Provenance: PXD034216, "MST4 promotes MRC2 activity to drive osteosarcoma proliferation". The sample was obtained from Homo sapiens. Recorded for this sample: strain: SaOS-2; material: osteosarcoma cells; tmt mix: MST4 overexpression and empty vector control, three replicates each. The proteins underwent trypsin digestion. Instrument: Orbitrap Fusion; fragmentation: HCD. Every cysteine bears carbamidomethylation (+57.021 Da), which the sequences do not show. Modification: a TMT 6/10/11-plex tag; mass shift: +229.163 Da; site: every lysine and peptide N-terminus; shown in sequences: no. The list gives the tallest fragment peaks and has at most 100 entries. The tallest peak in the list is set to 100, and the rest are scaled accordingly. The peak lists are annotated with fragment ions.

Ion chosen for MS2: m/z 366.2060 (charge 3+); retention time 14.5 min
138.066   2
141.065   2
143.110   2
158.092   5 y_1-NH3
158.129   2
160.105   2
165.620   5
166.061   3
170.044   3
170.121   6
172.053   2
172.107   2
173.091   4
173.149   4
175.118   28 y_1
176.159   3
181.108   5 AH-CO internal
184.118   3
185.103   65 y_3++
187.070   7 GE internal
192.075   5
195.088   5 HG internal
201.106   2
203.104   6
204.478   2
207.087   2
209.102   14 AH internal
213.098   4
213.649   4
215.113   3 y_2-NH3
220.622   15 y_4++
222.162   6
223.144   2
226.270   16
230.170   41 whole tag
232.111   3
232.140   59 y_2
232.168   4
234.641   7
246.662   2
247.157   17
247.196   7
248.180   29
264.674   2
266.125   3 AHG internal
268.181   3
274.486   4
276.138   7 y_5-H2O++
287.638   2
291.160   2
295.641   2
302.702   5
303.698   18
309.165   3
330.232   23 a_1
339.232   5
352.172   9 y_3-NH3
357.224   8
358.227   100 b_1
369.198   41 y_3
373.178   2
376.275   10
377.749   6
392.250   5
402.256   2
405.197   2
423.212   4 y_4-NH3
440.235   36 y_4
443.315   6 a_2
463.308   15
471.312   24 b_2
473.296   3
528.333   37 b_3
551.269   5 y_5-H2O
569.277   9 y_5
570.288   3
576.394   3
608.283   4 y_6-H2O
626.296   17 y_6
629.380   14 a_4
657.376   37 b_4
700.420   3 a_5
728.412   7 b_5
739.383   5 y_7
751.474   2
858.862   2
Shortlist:
1. QLGEAHGR - 99%
Modified residues: only the fixed ones | Formula: C43[13C]4H78N15[15N]O14 | Precursor error: -2.4 ppm | Explained intensity: 70% | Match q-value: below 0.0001 | Source protein: Early endosome antigen 1 (EEA1, Q15075) | Organism: Homo sapiens